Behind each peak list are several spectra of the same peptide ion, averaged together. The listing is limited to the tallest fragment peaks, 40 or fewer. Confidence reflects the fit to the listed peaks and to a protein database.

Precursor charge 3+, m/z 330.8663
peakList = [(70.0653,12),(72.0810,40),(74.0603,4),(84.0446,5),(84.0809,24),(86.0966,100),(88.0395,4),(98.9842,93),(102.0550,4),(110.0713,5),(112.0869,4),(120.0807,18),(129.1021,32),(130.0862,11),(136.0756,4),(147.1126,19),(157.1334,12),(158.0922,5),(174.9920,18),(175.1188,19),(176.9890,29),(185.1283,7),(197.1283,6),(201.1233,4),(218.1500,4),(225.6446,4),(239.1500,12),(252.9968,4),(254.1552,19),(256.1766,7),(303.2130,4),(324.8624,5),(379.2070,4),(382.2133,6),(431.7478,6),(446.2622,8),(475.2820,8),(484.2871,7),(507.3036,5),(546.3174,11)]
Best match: VRIDGFRK
Assignment confidence: firm
Intensity explained: 55%
Bonds covered: 6 of 7
Taxon: Escherichia coli
Order not shown by the fragments: I3-D4
Annotated peaks:
72.08: imm V
74.06: y1(2+)
84.08: imm K-NH3
86.10: imm L/I
88.04: imm D
112.09: imm R-NH3
120.08: b2-NH3(2+)
129.10: y1-H2O
130.09: y1-NH3
147.11: y1
225.64: y3(2+)
239.15: b2-NH3
254.16: y4(2+)
256.18: b2
303.21: y2
324.86: parent-H2O(3+)
446.26: y7(2+)
484.29: b4
507.30: y4

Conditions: Species of origin: Escherichia coli. Tandem mass spectra were obtained by HCD.